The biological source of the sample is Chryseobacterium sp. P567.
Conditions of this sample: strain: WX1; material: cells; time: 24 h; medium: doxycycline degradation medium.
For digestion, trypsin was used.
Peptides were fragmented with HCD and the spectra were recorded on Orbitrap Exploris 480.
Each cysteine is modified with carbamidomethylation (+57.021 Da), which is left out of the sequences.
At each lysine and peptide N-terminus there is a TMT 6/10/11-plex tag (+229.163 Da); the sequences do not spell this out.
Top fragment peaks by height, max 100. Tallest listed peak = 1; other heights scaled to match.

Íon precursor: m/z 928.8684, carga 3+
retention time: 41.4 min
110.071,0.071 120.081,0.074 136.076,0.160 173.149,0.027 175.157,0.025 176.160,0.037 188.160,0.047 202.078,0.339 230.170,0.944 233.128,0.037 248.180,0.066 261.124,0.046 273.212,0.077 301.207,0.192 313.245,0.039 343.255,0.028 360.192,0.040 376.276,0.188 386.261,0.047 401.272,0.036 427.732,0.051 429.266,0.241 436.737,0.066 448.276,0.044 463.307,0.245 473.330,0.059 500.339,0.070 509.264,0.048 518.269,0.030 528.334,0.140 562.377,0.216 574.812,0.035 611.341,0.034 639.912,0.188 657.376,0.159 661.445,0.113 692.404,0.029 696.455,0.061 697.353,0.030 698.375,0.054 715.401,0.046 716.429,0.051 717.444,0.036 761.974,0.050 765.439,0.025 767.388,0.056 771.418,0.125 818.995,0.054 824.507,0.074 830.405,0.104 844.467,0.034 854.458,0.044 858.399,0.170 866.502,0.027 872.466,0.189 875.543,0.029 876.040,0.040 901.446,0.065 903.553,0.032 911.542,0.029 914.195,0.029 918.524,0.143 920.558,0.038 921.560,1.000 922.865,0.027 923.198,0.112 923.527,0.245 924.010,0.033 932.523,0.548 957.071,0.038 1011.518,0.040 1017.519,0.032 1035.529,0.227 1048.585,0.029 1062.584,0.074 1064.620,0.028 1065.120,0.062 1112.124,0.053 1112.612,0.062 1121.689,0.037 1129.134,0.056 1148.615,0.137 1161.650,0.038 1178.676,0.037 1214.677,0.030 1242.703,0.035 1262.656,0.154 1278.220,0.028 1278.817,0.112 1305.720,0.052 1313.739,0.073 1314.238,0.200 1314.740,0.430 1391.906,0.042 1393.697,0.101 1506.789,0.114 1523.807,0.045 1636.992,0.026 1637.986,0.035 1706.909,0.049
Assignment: AQVENTYINMIKPYVVSK
Reliability: 0.99
Elemental formula: C119[13C]12H213N26[15N]3O34S
Calculated mass: 2783.5864 Da
Precursor mass error: -1.1 ppm
Matched intensity: 70%
Neutral mass: 2783.583 Da
Stretches of unproven order: none
Peak labels: [(376.276, "y1"), (463.307, "y2"), (562.377, "y3"), (661.445, "y4"), (824.507, "y5"), (921.560, "y6"), (1278.817, "y7"), (639.912, "y7^2"), (1391.906, "y8"), (696.455, "y8^2"), (761.974, "y9^2"), (1636.992, "y10"), (818.995, "y10^2"), (875.543, "y11^2"), (957.071, "y12^2"), (1064.620, "y14^2"), (1129.134, "y15^2"), (1178.676, "y16^2"), (1242.703, "y17^2"), (301.207, "b1"), (429.266, "b2"), (528.334, "b3"), (657.376, "b4"), (771.418, "b5"), (872.466, "b6"), (1035.529, "b7"), (1148.615, "b8"), (1262.656, "b9"), (1393.697, "b10"), (1506.789, "b11"), (932.523, "b12^2"), (1062.584, "b14^2"), (1112.124, "b15^2"), (1161.650, "b16^2"), (903.553, "y6-H2O"), (854.458, "b6-H2O"), (1017.519, "b7-H2O"), (923.527, "b12-H2O^2"), (924.010, "b12-NH3^2"), (273.212, "a1"), (401.272, "a2"), (500.339, "a3"), (844.467, "a6"), (922.865, "precursor-H2O^3"), (923.198, "precursor-NH3^3"), (233.128, "PY-CO internal"), (261.124, "PY internal"), (360.192, "PYV internal"), (716.429, "NMIK internal"), (136.076, "imm. Y"), (230.170, "tag ion"), (876.040, "y11^2 isotope"), (1065.120, "y14^2 isotope"), (1637.986, "y10 isotope")]